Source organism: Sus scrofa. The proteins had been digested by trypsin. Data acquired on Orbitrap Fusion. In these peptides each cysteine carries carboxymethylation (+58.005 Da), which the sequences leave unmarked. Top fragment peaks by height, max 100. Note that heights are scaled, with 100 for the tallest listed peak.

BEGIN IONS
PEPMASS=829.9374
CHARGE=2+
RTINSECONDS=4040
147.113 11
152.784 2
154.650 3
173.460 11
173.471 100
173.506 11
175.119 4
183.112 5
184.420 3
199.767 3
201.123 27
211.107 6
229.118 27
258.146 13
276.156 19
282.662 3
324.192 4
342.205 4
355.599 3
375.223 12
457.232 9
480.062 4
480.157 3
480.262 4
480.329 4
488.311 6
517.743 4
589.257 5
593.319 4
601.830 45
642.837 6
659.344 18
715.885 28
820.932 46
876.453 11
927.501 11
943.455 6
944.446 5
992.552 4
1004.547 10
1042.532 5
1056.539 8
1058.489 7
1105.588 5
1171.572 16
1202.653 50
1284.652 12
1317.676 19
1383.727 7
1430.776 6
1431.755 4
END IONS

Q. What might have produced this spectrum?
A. EVIDPTKCNLLVEK
Conf.: secure, 99%

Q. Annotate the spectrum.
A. 147.113 y_1 +K; 276.156 y_2 +E; 375.223 y_3 +V; 488.311 y_4 +L; 876.453 y_7 +CNL; 1004.547 y_8 +K; 1105.588 y_9 +T; 1202.653 y_10 +P; 601.830 y_10 2+; 1317.676 y_11 +D; 659.344 y_11 2+; 1430.776 y_12 +I; 715.885 y_12 2+; 229.118 b_2 +EV; 342.205 b_3 +I; 457.232 b_4 +D; 944.446 b_8; 1058.489 b_9 +N; 1171.572 b_10 +L; 1284.652 b_11 +L; 642.837 b_11 2+; 1383.727 b_12 +V; 258.146 y_2-H2O; 593.319 y_10-NH3 2+; 211.107 b_2-H2O; 324.192 b_3-H2O; 201.123 a_2; 820.932 p-H2O 2+

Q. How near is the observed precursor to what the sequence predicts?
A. The deviation from the calculated m/z of 829.9371 is +0.3 ppm.